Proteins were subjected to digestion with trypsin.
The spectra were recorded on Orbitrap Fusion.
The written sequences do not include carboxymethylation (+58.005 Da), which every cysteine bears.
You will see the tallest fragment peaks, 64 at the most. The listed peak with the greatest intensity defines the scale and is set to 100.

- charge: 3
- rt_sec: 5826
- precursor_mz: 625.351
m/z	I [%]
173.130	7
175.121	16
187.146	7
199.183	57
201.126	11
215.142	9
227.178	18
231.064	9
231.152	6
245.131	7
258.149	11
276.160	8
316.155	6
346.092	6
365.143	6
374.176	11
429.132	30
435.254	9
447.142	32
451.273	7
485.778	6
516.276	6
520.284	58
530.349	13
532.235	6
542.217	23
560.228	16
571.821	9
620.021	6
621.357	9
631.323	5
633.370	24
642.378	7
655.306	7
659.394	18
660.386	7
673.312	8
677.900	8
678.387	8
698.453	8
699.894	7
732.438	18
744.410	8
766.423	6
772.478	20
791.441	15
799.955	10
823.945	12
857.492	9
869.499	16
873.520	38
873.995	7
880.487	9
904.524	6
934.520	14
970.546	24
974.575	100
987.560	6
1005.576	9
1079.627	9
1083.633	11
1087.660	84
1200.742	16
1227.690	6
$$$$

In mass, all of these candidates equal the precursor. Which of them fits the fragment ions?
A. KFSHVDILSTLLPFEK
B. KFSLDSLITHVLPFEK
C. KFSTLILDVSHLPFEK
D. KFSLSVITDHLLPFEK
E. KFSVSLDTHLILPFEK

Candidate B. Matching b and y ions: 7 for A, 18 for B, 6 for C, 7 for D and 6 for E.

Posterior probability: 99%
Peak labels:
258.15 y2-H2O
276.16 y2
316.16 int SLD
374.18 int PFE
435.25 y7^2
451.27 int ITHV
485.78 y8^2
520.28 y4
571.82 b10^2
621.36 b11^2
633.37 y5
642.38 y11^2
677.90 b12^2
699.89 y12^2
732.44 y6
791.44 b7
799.96 b14^2
869.50 y7
904.52 b8
970.55 y8
987.56 b9-H2O
1005.58 b9
1083.63 y9